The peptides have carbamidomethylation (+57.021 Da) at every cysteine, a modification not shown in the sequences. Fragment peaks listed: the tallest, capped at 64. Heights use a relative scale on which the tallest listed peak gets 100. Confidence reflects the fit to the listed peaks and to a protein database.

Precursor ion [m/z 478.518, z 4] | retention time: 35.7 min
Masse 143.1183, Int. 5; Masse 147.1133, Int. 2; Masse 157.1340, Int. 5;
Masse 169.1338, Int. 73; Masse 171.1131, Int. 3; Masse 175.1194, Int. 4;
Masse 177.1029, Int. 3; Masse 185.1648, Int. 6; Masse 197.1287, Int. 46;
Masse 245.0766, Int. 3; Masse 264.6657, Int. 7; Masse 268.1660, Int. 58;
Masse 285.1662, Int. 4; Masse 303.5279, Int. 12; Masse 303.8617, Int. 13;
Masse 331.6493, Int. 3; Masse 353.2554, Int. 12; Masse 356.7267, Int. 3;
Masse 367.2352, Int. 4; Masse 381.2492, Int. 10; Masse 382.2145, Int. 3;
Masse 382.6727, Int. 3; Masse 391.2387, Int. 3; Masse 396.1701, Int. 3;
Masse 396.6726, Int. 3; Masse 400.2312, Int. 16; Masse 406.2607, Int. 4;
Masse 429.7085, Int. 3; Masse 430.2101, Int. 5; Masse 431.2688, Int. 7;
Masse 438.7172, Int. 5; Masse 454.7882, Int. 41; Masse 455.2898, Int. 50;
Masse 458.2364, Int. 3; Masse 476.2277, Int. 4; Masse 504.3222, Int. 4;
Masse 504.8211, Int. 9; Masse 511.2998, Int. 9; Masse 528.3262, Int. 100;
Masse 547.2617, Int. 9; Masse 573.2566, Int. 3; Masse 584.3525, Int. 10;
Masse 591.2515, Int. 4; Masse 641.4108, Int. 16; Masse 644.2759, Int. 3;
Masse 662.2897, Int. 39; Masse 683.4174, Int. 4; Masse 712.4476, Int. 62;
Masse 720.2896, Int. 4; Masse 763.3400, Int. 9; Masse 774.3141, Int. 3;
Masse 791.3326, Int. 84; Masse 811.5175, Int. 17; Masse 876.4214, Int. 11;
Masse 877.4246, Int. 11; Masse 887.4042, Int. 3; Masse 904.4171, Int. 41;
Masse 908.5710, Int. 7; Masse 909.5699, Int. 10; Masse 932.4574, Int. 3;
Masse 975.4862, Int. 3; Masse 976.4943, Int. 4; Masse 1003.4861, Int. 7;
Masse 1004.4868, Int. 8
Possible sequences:
  AGRFDDEIVPVAIPQRK (confidence 99%)
Elemental formula: C85H139N25O25 | Intensity explained: 81% | Cleavages seen: 12 of 16 | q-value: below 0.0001 | Residues whose order the peaks leave open: A1-R3, F4-D5, Q15-R16
What each peak is: 147.1133 = y1 | 431.2688 = y3 | 528.3262 = y4 | 264.6657 = y4 2+ | 641.4108 = y5 | 712.4476 = y6 | 356.7267 = y6 2+ | 811.5175 = y7 | 406.2607 = y7 2+ | 908.5710 = y8 | 454.7882 = y8 2+ | 303.5279 = y8 3+ | 504.3222 = y9 2+ | 285.1662 = b3 | 547.2617 = b5 | 662.2897 = b6 | 331.6493 = b6 2+ | 791.3326 = b7 | 396.1701 = b7 2+ | 904.4171 = b8 | 1003.4861 = b9 | 511.2998 = y4-NH3 | 644.2759 = b6-H2O | 763.3400 = a7 | 876.4214 = a8 | 975.4862 = a9 | 143.1183 = int VA-CO | 169.1338 = int VP-CO | 171.1131 = int VA | 197.1287 = int VP | 245.0766 = int DE | 268.1660 = int PVA | 367.2352 = int VPVA | 381.2492 = int PVAI | 476.2277 = int GRFD | 303.8617 = y8 3+ 13C | 877.4246 = a8 13C | 1004.4868 = b9 13C

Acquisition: Species: Burkholderia sp. H5.7(2011). Conditions of this sample: strain: SRS-46; genome: SAMN08567954; material: cells; treatment: untreated (no uranium); dose: 0 µM uranium; time: 1 day; medium: 4 M medium with 0.04% yeast extract. Protease used: trypsin. Instrument for these spectra: Q Exactive.